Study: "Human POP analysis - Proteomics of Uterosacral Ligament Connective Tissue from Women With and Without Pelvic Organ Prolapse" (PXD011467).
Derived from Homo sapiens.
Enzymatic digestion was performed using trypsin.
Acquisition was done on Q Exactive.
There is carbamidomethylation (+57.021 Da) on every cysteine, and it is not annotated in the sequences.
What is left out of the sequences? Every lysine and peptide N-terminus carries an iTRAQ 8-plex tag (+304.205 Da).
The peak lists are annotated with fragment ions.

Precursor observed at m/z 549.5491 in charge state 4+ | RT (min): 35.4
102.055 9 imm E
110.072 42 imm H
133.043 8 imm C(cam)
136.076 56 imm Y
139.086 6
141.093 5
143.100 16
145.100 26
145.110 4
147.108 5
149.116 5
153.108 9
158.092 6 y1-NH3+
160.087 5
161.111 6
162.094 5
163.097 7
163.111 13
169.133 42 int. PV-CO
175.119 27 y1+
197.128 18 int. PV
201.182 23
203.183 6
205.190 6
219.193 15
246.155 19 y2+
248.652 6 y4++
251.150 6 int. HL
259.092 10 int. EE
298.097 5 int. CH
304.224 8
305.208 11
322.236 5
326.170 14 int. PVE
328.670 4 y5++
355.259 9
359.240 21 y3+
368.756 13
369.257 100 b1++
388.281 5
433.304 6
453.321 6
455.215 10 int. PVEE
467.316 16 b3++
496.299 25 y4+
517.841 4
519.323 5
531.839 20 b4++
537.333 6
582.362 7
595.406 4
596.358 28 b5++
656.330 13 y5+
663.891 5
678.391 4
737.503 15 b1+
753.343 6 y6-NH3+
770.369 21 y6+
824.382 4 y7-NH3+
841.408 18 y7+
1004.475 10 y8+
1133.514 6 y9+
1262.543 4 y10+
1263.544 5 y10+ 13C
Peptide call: KPVEEYANCHLAR (confidence 99%)
Mods: only the fixed ones
Elemental formula: C82[13C]14H155N27[15N]2O27S
Precursor error: -4.8 ppm
Intensity explained: 70%
Bond coverage: 11 of 12
Species: Homo sapiens
Neutral mass: 2194.167 Da
Order not fixed by the main ion series: P2-V3